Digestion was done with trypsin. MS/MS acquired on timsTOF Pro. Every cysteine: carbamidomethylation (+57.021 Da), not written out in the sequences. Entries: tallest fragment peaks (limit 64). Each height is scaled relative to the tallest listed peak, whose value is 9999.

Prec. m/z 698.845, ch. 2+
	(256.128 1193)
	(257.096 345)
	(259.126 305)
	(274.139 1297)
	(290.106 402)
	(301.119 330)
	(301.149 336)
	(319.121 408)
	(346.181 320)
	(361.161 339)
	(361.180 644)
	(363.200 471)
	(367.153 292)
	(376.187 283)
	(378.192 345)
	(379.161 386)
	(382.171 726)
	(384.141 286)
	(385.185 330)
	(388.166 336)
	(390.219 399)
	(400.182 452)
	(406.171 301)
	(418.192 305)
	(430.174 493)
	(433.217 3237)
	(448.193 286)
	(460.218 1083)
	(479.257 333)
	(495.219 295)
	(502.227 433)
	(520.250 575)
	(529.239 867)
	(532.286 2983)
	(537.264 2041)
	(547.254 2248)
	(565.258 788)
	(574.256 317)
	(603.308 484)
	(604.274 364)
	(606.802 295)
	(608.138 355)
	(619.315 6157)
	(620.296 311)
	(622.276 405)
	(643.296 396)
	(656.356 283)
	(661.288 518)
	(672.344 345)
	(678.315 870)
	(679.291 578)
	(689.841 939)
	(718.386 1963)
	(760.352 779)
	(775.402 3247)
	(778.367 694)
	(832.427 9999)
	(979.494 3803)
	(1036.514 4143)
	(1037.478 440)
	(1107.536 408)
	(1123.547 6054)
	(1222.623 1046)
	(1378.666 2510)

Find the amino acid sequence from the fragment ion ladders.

The precursor appears at m/z 698.845 with charge 2+; its neutral mass is 1395.675 Da.

With water plus a proton (19.018) as the starting point, the y ladder from the C-terminus reads:
y 346.181: +327.163 = a gap that this step does not resolve
y 433.217: +87.036 = S
y 532.286: +99.069 = V
y 619.315: +87.029 = S
y 718.386: +99.071 = V
y 775.402: +57.016 = G
y 832.427: +57.025 = G
y 979.494: +147.067 = F
y 1036.514: +57.020 = G
y 1123.547: +87.033 = S
y 1222.623: +99.076 = V
Interval from the last y ion to the full peptide (MH+): 174.06 = tentatively S + S

The b series goes from the N-terminus, and its starting value is a proton (1.007):
b 274.139: +273.132 = possibly C(+57.02) + L/I (order not shown)
b 418.192: +144.053 = possibly G + S (order not shown)
b 565.258: +147.066 = F
b 622.276: +57.018 = G
b 778.367: +156.091 = possibly R, or G + V (order not shown)

Result: [174.06]VSGFGGVSVS[327.163], incomplete where a mass is shown.

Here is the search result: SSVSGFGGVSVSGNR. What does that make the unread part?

The gap of 174.06 is SS, calculated 174.064.
The gap of 327.163 is GNR, calculated 327.166.
Total: 1395.674 Da calculated, 1395.675 Da from the precursor.

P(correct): 0.99
Annotation: 256.128 -> b3-H2O | 274.139 -> b3 | 301.149 -> internal GGVS | 346.181 -> y3 | 400.182 -> b5-H2O | 418.192 -> b5 | 433.217 -> y4 | 532.286 -> y5 | 537.264 -> a6 | 547.254 -> b6-H2O | 565.258 -> b6 | 603.308 -> y13-NH3 2+ | 604.274 -> b7-H2O | 619.315 -> y6 | 622.276 -> b7 | 661.288 -> b8-H2O | 689.841 -> parent-H2O 2+ | 718.386 -> y7 | 760.352 -> b9-H2O | 775.402 -> y8 | 778.367 -> b9 | 832.427 -> y9 | 979.494 -> y10 | 1036.514 -> y11 | 1123.547 -> y12 | 1222.623 -> y13